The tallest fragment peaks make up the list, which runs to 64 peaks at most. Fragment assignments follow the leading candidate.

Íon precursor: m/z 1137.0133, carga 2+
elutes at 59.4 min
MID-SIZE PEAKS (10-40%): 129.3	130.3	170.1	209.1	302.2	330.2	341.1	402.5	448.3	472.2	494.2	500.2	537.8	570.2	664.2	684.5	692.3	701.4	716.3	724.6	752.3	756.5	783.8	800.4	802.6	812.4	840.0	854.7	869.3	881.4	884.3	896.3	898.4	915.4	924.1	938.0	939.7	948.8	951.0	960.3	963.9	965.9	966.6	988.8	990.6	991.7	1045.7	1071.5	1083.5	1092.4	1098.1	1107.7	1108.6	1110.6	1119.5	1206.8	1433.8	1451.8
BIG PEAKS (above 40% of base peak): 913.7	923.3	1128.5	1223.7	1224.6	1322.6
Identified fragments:
m/z 494.2: y4
m/z 896.3: y7 +MRD
m/z 1223.7: y10 +PTE
m/z 1322.6: y11 +V
m/z 1451.8: y12 +E
m/z 913.7: y15++ +PNY
m/z 1071.5: y18++ +TNT
m/z 448.3: b4
m/z 130.3: y1-NH3
m/z 1433.8: y12-H2O
m/z 330.2: b3-NH3 or y3-NH3
m/z 963.9: y16++ or b16++
m/z 1128.5: precursor-H2O++
m/z 1224.6: y10 13C
Sequence: MTNTPNYEVPTEMRDFAEK
Probability: 0.90
Other contenders: none found
Mods: none; Bond coverage: 7 of 18; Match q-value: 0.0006; Observed mass: 2272.012 Da; Residues whose order the peaks leave open: T2-T4, P5-Y7, P10-E12, M13-D15, F16-K19

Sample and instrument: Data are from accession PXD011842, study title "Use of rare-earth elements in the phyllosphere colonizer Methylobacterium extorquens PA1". Organism of origin: Methylorubrum extorquens PA1. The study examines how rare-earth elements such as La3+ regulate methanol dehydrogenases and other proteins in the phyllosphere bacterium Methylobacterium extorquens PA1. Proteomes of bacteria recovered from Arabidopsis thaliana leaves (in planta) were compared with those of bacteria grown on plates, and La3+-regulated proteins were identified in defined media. Sample conditions: strain: PA1; material: bacterial cells. Cleaved with trypsin. Data were collected with HCD fragmentation on Orbitrap Fusion. Fragment m/z values are accurate only to about 0.5.